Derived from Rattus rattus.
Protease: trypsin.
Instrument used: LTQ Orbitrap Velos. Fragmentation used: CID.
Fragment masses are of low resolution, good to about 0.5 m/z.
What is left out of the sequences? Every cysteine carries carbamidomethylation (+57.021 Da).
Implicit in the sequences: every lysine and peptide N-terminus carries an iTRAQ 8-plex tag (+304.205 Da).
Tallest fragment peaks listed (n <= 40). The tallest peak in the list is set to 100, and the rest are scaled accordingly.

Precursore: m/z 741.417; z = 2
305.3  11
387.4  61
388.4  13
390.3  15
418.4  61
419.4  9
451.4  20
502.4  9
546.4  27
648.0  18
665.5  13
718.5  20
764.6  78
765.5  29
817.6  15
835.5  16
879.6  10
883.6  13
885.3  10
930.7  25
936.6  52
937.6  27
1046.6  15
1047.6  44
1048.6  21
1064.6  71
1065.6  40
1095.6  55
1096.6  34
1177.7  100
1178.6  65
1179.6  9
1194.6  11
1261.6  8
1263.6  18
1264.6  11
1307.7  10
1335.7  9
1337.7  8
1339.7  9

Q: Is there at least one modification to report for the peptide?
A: No reportable modification.

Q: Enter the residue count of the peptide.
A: 10 residues long.

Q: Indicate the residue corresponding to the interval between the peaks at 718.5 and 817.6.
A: Taking the difference yields 99.1, in agreement with valine (V), residue mass 99.1.

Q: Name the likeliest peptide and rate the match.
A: IQGDVYDVLR
Chance of being right: 0.99

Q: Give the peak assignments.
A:
mz,ion
387.4,y3 +VLR
502.4,y4 +D
665.5,y5 +Y
764.6,y6 +V
879.6,y7 +D
936.6,y8 +G
1064.6,y9 +Q
418.4,b1 +I
546.4,b2 +Q
718.5,b4 +GD
817.6,b5 +V
1095.6,b7 +YD
1194.6,b8 +V
1307.7,b9 +L
1046.6,y9-H2O
1047.6,y9-NH3
1177.7,b8-NH3
390.3,a1
388.4,y3+i
419.4,b1+i
765.5,y6+i
937.6,y8+i
1048.6,y9-NH3+i
1065.6,y9+i
1096.6,b7+i
1178.6,b8-NH3+i